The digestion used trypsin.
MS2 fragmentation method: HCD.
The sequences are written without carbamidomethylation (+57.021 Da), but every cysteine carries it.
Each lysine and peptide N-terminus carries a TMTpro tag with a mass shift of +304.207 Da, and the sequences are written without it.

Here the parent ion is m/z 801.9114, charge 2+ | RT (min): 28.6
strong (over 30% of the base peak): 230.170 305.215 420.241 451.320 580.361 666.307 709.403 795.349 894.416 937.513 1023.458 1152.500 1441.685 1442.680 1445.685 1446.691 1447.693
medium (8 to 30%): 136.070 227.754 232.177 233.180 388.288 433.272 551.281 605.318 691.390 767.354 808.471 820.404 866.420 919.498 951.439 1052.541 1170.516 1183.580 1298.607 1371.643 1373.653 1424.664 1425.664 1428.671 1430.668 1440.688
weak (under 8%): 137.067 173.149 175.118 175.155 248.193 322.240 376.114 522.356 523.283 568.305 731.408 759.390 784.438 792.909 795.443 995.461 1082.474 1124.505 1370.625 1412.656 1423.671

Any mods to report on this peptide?
None.

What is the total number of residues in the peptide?
Peptide length = 8 residues.

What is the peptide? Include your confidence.
1. DMDEVEEK [99%]

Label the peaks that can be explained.
451.320 y1 | 580.361 y2 | 709.403 y3 | 808.471 y4 | 937.513 y5 | 1052.541 y6 | 1183.580 y7 | 420.241 b1 | 551.281 b2 | 666.307 b3 | 795.349 b4 | 894.416 b5 | 1023.458 b6 | 1152.500 b7 | 691.390 y3-H2O | 919.498 y5-H2O | 523.283 a2 | 767.354 a4 | 866.420 a5 | 995.461 a6 | 1124.505 a7 | 792.909 precursor-H2O^2 | 376.114 internal MDE | 305.215 intact tag

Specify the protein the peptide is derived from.
Molybdopterin synthase catalytic subunit (MOCS2, O96007), residues 35 to 42.

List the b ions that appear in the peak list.
b1, b2, b3, b4, b5, b6 and b7.

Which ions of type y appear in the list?
y1, y2, y3, y4, y5, y6 and y7.